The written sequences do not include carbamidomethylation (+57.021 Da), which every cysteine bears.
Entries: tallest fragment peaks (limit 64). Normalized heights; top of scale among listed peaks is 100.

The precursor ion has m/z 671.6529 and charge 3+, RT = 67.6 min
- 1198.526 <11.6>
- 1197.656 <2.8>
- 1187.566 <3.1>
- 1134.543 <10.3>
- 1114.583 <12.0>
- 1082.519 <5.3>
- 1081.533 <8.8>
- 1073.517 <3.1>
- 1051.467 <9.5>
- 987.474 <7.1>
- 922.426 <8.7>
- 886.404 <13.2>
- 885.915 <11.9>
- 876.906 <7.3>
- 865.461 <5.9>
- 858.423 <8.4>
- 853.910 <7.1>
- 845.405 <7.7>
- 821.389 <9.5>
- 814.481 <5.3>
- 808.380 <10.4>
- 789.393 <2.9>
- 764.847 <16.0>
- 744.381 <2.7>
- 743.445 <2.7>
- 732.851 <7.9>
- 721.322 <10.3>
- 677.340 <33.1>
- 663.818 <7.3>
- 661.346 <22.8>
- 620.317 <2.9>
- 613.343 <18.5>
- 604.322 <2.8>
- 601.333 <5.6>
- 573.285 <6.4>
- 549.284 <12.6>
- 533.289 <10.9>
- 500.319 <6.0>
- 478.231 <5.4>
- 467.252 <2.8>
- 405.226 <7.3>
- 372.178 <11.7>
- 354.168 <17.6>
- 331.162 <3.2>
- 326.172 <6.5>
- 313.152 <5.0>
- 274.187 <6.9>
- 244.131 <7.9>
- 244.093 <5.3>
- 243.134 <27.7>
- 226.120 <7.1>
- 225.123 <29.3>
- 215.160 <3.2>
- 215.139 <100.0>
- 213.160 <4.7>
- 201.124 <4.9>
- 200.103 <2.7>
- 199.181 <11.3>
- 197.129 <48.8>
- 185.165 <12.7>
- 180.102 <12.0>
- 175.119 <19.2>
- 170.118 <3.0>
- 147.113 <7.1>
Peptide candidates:
- EIELSDKFENM(+15.99)GAQMVR | good
- EIELSDKFENMGAQM(+15.99)VR | speculative
PTMs: oxidation on M11; Elemental formula: C84H137N23O30S2; Monoisotopic mass: 2011.9343 Da; Precursor error: +1.3 ppm; Explained intensity: 61%; Cleavages seen: 14 of 16; Protein match: Chaperonin GroEL (groEL1, A1B877); Residues: 59-75; Organism: Paracoccus denitrificans
Ion assignments under the best match: 175.12 y1, 274.19 y2, 405.23 y3, 533.29 y4, 604.32 y5, 661.35 y6, 808.38 y7, 922.43 y8, 1051.47 y9, 1198.53 y10, 663.82 y11^2+, 764.85 y13^2+, 821.39 y14^2+, 885.92 y15^2+, 243.13 b2, 372.18 b3, 744.38 y7-CH4SO, 858.42 y8-CH4SO, 987.47 y9-CH4SO, 1134.54 y10-CH4SO, 732.85 y13-CH4SO^2+, 789.39 y14-CH4SO^2+, 853.91 y15-CH4SO^2+, 876.91 y15-H2O^2+, 225.12 b2-H2O, 354.17 b3-H2O, 467.25 b4-H2O, 1073.52 b9-H2O, 1187.57 b10-H2O, 215.14 a2, 200.10 AQ internal, 201.12 LS internal, 244.09 EN internal, 244.13 DK internal, 313.15 SDK-H2O internal, 331.16 SDK internal, 478.23 SDKF internal

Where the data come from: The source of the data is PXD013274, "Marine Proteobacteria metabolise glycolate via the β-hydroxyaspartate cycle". Biological source: Paracoccus denitrificans PD1222. The sample: strain: PD1222; material: cells; time: mid-exponential phase; extract: SDS lysate, tryptic peptides (SP3). Protease used: trypsin. The data come from Q Exactive.